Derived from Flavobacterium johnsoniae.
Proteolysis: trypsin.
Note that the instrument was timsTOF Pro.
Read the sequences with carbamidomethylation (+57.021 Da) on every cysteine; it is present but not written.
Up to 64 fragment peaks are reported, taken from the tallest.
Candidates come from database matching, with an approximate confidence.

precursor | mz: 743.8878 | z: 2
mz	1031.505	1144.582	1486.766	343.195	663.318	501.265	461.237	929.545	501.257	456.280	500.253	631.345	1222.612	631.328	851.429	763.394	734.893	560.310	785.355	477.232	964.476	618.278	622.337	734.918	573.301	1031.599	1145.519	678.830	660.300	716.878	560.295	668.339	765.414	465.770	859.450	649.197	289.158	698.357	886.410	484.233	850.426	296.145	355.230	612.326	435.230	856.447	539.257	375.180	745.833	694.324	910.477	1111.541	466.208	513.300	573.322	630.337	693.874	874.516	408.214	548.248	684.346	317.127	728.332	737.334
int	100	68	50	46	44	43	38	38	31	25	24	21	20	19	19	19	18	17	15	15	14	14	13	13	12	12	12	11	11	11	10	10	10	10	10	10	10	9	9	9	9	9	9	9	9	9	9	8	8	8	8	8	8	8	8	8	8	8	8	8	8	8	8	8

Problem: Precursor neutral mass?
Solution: A neutral mass of 1485.761 Da follows from (m/z − 1.00728) × 2.

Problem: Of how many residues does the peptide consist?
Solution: 15 residues long.

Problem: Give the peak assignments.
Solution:
343.195	b4
456.280	b5
461.237	y4
513.300	b6
560.310	y5
631.345	y6
734.893	precursor-H2O²⁺
856.447	b9
859.450	y8
1031.505	y10
1144.582	y11
1486.766	precursor

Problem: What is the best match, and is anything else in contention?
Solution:
- TAGILGDDLAVNAEK [high]

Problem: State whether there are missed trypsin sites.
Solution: No missed sites.